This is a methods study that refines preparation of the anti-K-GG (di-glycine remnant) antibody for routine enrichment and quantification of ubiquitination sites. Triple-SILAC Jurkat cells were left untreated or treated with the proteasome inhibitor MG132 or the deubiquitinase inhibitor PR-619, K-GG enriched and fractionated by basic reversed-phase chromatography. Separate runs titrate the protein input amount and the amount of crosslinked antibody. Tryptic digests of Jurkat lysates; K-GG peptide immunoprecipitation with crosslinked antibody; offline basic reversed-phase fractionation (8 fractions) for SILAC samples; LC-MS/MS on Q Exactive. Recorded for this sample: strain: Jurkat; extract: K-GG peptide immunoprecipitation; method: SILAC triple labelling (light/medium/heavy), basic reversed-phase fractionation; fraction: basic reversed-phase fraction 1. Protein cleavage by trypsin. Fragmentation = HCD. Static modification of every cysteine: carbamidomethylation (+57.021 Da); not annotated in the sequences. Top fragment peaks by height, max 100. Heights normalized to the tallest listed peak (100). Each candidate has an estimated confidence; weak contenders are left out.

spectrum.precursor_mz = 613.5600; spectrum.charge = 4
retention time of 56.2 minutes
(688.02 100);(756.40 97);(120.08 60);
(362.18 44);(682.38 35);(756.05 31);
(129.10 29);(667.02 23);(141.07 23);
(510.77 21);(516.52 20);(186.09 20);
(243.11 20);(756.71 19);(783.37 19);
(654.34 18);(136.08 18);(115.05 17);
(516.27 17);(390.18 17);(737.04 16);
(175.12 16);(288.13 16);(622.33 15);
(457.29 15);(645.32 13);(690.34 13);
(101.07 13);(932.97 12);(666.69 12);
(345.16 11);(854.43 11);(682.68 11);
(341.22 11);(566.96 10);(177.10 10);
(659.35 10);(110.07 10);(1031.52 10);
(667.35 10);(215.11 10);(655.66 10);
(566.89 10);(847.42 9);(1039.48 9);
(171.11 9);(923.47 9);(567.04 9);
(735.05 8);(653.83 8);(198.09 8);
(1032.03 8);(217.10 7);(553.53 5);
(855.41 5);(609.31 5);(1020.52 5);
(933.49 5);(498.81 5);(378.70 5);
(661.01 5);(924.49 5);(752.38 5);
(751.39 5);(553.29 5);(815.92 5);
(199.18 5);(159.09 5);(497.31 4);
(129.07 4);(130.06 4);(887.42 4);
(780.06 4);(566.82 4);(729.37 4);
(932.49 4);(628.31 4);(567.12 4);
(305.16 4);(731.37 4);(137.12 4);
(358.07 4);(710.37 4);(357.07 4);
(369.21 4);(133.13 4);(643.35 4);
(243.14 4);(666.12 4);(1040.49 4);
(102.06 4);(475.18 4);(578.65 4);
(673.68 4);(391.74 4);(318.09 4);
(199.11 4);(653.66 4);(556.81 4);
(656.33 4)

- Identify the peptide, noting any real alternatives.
  GGAGFPTGLKWSFM[+15.9949]NKPSDGRPK
Probability correct: 99%

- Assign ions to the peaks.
  int(GA-CO) 101.07; b(2) 115.05; imm F 120.08; int(GA) 129.07; y(1)-H2O 129.10; imm W 159.09; int(GL) 171.11; b(3) 186.09; int(PT) 199.11; a(4) 215.11; b(4) 243.11; int(NK) 243.14; a(5) 362.18; int(PTGL) 369.21; y(7)++ 378.70; b(5) 390.18; y(4) 457.29; int(PTGLK) 497.31; precursor-NH3++++ 609.31; b(13)-NH3++ 645.32; b(13)++ 653.83; y(17)+++ 655.66; y(6) 659.35; y(18)+++ 688.02; y(12)++ 690.34; y(19)+++ 737.04; y(20)+++ 756.05; y(7) 756.40; y(13)++ 783.37; y(14)++ 847.42; y(16)-H2O++ 923.47; y(16)++ 932.49; y(18)++ 1031.52

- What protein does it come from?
  NADH dehydrogenase [ubiquinone] flavoprotein 1, mitochondrial (NDUFV1, P49821), residues 89 to 111.